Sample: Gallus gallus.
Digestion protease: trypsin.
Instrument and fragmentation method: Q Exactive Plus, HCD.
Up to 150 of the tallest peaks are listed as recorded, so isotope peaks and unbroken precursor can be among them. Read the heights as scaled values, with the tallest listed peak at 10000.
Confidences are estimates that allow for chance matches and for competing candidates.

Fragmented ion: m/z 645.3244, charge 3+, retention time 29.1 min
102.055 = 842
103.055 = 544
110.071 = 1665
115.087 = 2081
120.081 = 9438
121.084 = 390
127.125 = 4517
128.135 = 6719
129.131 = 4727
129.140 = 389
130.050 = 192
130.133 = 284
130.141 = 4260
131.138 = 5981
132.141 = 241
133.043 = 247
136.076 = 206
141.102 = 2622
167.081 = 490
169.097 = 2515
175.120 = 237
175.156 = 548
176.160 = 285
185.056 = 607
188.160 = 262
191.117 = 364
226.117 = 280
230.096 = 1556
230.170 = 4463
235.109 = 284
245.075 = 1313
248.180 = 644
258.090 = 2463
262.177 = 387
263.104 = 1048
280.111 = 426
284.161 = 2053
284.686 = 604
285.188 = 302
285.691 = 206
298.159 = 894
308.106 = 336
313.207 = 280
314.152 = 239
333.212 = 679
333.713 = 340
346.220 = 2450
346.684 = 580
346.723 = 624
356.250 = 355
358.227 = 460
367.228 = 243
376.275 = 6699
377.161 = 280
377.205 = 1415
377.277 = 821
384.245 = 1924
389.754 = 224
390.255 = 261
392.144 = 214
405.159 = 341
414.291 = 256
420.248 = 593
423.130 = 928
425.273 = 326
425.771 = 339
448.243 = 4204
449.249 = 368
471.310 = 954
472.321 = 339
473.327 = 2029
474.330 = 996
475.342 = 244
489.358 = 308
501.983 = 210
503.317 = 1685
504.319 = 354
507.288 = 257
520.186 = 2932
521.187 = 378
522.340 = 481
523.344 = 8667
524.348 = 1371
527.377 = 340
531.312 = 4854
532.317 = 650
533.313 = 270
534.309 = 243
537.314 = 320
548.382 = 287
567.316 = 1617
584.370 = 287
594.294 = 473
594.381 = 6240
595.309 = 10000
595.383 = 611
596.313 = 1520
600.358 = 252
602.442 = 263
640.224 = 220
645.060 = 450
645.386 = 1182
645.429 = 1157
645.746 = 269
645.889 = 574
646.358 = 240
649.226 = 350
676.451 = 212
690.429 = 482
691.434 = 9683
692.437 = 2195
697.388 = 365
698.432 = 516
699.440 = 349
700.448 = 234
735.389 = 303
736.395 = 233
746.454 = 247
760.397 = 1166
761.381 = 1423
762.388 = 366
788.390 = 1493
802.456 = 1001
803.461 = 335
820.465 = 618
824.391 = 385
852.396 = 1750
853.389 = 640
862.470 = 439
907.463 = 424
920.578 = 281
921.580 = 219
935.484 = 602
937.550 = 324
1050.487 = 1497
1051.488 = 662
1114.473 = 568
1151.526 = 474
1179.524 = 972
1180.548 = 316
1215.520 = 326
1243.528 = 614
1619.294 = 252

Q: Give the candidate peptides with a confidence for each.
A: [+229.1629]-M[+15.9949]AFPC[+57.0215]FDEPAFK[+229.1629] (high, 99%)

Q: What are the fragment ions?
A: imm(E) (102.055), imm(F) (120.081), imm(F) 13C (121.084), reporter ion (127.125), reporter ion (128.135), reporter ion (129.131), reporter ion (129.140), reporter ion (130.133), reporter ion (130.141), reporter ion (131.138), reporter ion 13C (132.141), imm(C(cam)) (133.043), internal PA-CO (141.102), internal PA (169.097), internal PC[+57.0215]-CO (230.096), tag ion (230.170), internal FD-CO (235.109), internal DE (245.075), internal PC[+57.0215] (258.090), y2(2+) (262.177), internal FD (263.104), internal C[+57.0215]F-CO (280.111), internal C[+57.0215]F (308.106), y4(2+) (346.220), y4(2+) 13C (346.723), y1 (376.275), b1 (377.205), y1 13C (377.277), b2-CH4SO (384.245), internal FDE (392.144), internal FPC[+57.0215] (405.159), a2 (420.248), internal C[+57.0215]FD (423.130), b2 (448.243), b2 13C (449.249), internal PC[+57.0215]FD (520.186), internal PC[+57.0215]FD 13C (521.187), y2 (523.344), y2 13C (524.348), b3-CH4SO (531.312), b3-CH4SO 13C (532.317), a3 (567.316), y3 (594.381), b3 (595.309), y3 13C (595.383), b3 13C (596.313), internal PC[+57.0215]FDE (649.226), y4 (691.434), y4 13C (692.437), b5 (852.396), b7-CH4SO (1050.487), b7-CH4SO 13C (1051.488), b8 (1243.528)